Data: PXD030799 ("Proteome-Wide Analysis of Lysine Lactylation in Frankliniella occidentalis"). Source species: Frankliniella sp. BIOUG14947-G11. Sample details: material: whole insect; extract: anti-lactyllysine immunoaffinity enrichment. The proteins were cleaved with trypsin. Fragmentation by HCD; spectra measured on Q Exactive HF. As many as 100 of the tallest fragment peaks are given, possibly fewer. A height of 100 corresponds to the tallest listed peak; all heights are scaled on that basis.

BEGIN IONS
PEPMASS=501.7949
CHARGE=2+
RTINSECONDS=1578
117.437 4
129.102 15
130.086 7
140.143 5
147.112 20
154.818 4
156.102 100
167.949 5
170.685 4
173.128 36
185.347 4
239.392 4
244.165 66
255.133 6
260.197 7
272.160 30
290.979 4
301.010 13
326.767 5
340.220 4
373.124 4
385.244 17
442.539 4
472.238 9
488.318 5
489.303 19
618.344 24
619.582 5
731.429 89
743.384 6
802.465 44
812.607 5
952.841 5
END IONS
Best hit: K(lac)ALETQIK
Probability: 75%
Measured neutral mass: 1001.575 Da
Matched peaks:
147.112  y1
260.197  y2
489.303  y4
618.344  y5
731.429  y6
802.465  y7
272.160  b2
385.244  b3
129.102  y1-H2O
130.086  y1-NH3
255.133  b2-NH3
173.128  a1
244.165  a2
472.238  LETQ internal